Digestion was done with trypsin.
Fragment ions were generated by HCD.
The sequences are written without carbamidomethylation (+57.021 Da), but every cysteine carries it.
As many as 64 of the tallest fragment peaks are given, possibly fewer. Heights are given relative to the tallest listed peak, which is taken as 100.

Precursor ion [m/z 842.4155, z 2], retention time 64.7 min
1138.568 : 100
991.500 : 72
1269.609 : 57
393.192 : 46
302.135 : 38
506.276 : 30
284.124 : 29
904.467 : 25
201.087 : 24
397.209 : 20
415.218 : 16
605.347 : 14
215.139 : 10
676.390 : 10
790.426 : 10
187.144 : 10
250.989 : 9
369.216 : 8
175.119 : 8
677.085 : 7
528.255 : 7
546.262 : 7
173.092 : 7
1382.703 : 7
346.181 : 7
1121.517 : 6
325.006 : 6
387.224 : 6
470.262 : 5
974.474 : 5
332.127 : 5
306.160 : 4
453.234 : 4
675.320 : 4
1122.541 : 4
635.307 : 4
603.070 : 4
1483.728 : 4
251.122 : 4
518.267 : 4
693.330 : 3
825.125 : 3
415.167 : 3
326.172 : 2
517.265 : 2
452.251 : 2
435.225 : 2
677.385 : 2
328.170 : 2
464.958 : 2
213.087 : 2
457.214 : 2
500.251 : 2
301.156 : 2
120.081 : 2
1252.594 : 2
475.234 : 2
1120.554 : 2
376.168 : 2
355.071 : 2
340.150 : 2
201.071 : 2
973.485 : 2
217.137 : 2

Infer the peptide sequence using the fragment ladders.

The precursor's neutral mass is 1682.816 Da, given m/z 842.4155 and charge 2+.

The y series is read from the C-terminus and starts from water plus a proton (19.018):
y1 175.119: +156.101 = R
y2 306.160: +131.041 = M
y3 393.192: +87.032 = S
y4 506.276: +113.084 = L/I
y5 605.347: +99.071 = V
y7 790.426: +185.079 = a gap that fits A + N, or G + Q (order open)
y8 904.467: +114.041 = N
y9 991.500: +87.033 = S
y10 1138.568: +147.068 = F
y11 1269.609: +131.041 = M
y12 1382.703: +113.094 = L/I
Whole peptide (MH+) minus the last y ion: 301.12 = a gap that fits D + W (order open)

The b ions, taken from the N-terminus, build up from a proton (1.007):
b2 201.087: +200.080 = a gap that fits A + E (order open)
b3 302.135: +101.048 = T
b4 415.218: +113.083 = L/I
b5 546.262: +131.044 = M
b6 693.330: +147.068 = F

Sequence with mass gaps: <gap 200.080>TLMFSN<gap 185.079>VLSMR. Read L as L or I.

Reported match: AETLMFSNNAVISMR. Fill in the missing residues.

AE weighs 200.080, for the gap of 200.080.
NA weighs 185.080, for the gap of 185.079.
The peptide's calculated mass is 1682.812 Da.

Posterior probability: 99%
Peak identities:
1138.568 → y10
991.500 → y9
1269.609 → y11
393.192 → y3
302.135 → b3
506.276 → y4
284.124 → b3-H2O
904.467 → y8
201.087 → b2
397.209 → b4-H2O
415.218 → b4
605.347 → y5
215.139 → int. TL
790.426 → y7
187.144 → int. TL-CO
175.119 → y1
528.255 → b5-H2O
546.262 → b5
173.092 → a2
1382.703 → y12
346.181 → int. TLM
387.224 → a4
974.474 → y9-NH3
306.160 → y2
675.320 → b6-H2O
635.307 → y11(2+)
518.267 → a5
693.330 → b6
328.170 → int. TLM-H2O
120.081 → immonium F
1120.554 → y10-H2O
376.168 → y3-NH3
973.485 → y9-H2O